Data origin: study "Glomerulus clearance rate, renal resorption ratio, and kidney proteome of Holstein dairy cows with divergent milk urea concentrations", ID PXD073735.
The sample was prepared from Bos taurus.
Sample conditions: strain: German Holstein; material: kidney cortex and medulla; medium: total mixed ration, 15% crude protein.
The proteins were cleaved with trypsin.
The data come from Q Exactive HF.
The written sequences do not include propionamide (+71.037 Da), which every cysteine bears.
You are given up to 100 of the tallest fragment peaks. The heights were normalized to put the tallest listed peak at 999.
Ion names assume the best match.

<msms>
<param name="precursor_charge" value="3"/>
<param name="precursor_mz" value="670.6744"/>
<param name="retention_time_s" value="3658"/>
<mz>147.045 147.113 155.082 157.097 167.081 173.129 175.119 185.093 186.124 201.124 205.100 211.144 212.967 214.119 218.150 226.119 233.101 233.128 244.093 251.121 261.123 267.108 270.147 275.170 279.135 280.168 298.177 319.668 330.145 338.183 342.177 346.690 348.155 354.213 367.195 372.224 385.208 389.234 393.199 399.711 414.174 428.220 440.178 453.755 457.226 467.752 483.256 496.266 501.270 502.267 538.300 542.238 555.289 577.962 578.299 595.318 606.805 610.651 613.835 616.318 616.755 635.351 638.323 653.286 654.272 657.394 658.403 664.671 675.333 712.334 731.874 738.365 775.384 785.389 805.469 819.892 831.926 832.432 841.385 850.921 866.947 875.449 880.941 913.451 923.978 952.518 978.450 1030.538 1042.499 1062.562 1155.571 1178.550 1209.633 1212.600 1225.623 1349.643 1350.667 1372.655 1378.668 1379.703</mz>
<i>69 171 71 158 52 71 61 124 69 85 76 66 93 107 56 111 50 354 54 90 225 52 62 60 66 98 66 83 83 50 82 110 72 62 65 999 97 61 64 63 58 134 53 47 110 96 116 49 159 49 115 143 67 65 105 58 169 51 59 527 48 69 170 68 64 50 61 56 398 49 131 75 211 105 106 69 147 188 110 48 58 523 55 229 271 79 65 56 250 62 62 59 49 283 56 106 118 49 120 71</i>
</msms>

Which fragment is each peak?
147.113 y1
155.082 int PG
157.097 int PS-CO
167.081 int PS-H2O
185.093 int PS
201.124 y2-NH3
218.150 y2
226.119 int PGA
233.128 a2
261.123 b2
267.108 int HE
275.170 y3
280.168 int PSL-H2O
298.177 int PSL
319.668 y6^2
330.145 b3-H2O
338.183 int SIH
348.155 b3
354.213 y4-H2O
372.224 y4
385.208 int PSLS
393.199 y7^2
399.711 b7^2
414.174 int FHE
428.220 b8^2
457.226 y9^2
483.256 y5-H2O
501.270 y5
578.299 y11^2
606.805 y12^2
616.318 y18^3
635.351 int PSLSIH
638.323 y6
664.671 prec-H2O^3
675.333 y13^2
731.874 y14^2
775.384 y15^2
785.389 y7
819.892 b15^2
831.926 y16^2
832.432 y16^2 M+1
866.947 y17-NH3^2
875.449 y17^2
913.451 y9
923.978 y18^2
1042.499 y10
1155.571 y11
1212.600 y12
1225.623 b12
1349.643 y13

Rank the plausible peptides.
{"YPSLSIHGIEGAFHEPGAK": "99%"}